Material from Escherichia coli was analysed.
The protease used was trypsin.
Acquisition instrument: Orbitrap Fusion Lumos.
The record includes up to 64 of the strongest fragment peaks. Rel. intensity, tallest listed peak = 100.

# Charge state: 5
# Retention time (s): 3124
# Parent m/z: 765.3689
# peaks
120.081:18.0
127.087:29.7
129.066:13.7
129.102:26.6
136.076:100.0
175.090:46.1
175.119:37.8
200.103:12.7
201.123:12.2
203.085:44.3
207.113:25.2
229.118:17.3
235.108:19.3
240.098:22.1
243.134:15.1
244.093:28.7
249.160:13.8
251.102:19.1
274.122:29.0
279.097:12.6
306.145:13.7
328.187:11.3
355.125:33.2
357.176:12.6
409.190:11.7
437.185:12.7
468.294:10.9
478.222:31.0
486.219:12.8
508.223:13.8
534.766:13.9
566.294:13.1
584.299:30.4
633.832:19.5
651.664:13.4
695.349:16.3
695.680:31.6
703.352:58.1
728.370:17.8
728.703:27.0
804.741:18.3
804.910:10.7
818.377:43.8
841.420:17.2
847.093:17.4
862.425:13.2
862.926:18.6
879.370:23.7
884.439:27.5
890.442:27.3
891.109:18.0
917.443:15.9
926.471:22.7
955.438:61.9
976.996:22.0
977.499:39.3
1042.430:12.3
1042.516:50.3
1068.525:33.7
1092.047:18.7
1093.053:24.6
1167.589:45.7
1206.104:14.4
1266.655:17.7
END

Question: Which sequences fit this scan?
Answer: AMAYAQGADYLEQDLVMTKDDNLVVLHDHYLDR (confidence 99%)

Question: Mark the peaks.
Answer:
imm. Y: 136.08
y7+: 955.44
y5+: 703.35
y17++: 1042.52
a2+: 175.09
y9+: 1167.59
b2+: 203.09
y6+: 818.38
y16++ 13C: 977.50
y1+: 175.12
y8+: 1068.53
y17+++ 13C: 695.68
y7++: 478.22
y9++: 584.30
b3+: 274.12
QD internal: 244.09
y18+++ 13C: 728.70
AY-CO internal: 207.11
b9+: 879.37
y15++: 926.47
y16++: 977.00
y10++: 633.83
AY internal: 235.11
DY-CO internal: 251.10
y18++: 1092.05
y14++ 13C: 862.93
y18+++: 728.37
y10+: 1266.66
y21+++: 847.09
DL internal: 229.12
y17+++: 695.35
LE internal: 243.13
y20++: 1206.10
y8++: 534.77
b5+: 508.22
GA internal: 129.07
AYA internal: 306.15
y16+++: 651.66
y14++: 862.43
y4+: 566.29
LEQD internal: 486.22
b4+: 437.19
AQ internal: 200.10
QDL internal: 357.18
DY internal: 279.10
b10+: 1042.43
DL-CO internal: 201.12
a4+: 409.19
DLV internal: 328.19
y13++: 804.91

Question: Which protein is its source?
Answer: Glycerophosphodiester phosphodiesterase, periplasmic (glpQ, P09394), residues 52 to 84.

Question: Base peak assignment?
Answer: The ion observed at m/z 136.076 is imm. Y. It represents the immonium ion of tyrosine.

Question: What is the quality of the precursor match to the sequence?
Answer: The error is +1.4 ppm relative to the theoretical m/z of 765.3679.